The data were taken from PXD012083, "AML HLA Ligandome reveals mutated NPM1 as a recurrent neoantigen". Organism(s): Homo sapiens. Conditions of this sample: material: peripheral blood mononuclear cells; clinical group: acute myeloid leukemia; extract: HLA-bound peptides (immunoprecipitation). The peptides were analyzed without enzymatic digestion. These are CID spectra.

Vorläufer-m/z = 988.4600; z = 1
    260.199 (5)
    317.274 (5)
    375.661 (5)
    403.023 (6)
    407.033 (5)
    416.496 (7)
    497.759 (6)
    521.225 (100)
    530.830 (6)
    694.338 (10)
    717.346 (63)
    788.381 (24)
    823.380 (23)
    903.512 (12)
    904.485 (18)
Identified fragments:
521.225: y4
717.346: y6 +PV
788.381: y7 +A
694.338: b7
823.380: b8 +E
Top candidate: AEAPVPEEF (near certain, 99%)
Modifications: none; Calculated mass: 987.4549 Da; Share of listed intensity explained: 74%; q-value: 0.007; Protein: Sesquipedalian-2 (PHETA2, Q6ICB4); Position in protein: 77-85; Species: Homo sapiens; Residues whose order the peaks leave open: A1-E2, P4-V5, P6-E7